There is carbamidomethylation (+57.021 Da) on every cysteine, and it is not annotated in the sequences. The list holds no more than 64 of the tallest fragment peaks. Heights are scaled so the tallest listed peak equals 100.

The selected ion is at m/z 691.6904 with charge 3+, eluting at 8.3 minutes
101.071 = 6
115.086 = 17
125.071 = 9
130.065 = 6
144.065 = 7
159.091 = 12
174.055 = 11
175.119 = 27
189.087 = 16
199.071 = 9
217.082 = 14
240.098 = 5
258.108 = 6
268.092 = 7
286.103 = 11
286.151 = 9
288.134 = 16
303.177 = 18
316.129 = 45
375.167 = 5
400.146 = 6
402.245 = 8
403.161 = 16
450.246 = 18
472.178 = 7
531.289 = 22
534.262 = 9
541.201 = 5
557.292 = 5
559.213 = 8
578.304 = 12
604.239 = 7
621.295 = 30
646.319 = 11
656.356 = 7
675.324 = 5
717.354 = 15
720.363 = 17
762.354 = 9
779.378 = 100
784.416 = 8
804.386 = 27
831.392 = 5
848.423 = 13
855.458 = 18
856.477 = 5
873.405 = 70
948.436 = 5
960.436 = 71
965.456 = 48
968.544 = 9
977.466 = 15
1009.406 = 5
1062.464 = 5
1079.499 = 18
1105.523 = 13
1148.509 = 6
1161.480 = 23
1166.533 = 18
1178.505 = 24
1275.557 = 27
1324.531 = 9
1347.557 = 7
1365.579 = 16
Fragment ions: 175.12: y1 +R, 534.26: y5, 621.30: y6 +S, 720.36: y7 +V, 848.42: y8 +Q, 977.47: y9 +E, 1105.52: y10 +Q, 557.29: b5, 656.36: b6 +V, 784.42: b7 +Q, 855.46: b8 +A, 968.54: b9 +I, 831.39: y8-NH3, 960.44: y9-NH3, 101.07: imm Q
Top hit: KVEAEVQAIQEQVSSQGSR
Estimated probability: 0.99
Modifications: none
Formula: C85H145N27O33
Monoisotopic mass: 2072.0498 Da
Precursor mass error: -0.2 ppm
Bond coverage: 11 of 18
Measured neutral mass: 2072.049 Da

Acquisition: Proteins were proteolysed with trypsin. Spectra were acquired on Orbitrap Fusion Lumos.